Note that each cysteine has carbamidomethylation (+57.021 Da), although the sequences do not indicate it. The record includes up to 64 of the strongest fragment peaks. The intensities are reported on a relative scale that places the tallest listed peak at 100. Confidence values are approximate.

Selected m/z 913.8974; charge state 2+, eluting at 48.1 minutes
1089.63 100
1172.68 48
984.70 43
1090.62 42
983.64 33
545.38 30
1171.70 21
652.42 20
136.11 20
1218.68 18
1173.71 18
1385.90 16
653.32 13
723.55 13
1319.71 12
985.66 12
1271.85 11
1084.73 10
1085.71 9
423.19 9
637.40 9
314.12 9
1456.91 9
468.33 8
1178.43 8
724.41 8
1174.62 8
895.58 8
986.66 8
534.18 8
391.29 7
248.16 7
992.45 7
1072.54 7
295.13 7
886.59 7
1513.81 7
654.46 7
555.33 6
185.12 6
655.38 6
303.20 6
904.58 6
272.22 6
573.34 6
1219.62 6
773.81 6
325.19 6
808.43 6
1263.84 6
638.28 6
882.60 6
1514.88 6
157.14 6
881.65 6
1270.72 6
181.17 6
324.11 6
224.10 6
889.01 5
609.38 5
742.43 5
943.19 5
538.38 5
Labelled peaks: imm(Y) = 136.11; b2 = 185.12; y2 = 303.20; y4 = 534.18; y9++ = 545.38; b5 = 609.38; y7 = 895.58; a8 = 904.58; y8 = 992.45; y9-NH3 = 1072.54; y9 = 1089.63; y9 isotope = 1090.62; y10 = 1218.68; y10 isotope = 1219.62; y11 = 1319.71
Top candidate: ALYCTEPPTMEACQR (secure)
Mods: only the fixed ones
Bonds covered: 8 of 14
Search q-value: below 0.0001
Source protein: Apicomplexan specific, related protein (TGME49_223790, S8G5H2)
Protein positions: 951-965
Species: Toxoplasma gondii
Measured neutral mass: 1825.780 Da

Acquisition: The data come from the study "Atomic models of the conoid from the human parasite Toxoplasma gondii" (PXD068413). Sample: Toxoplasma gondii. Enzyme: trypsin. Instrument: Orbitrap Eclipse. Fragment masses are of low resolution, good to about 0.5 m/z.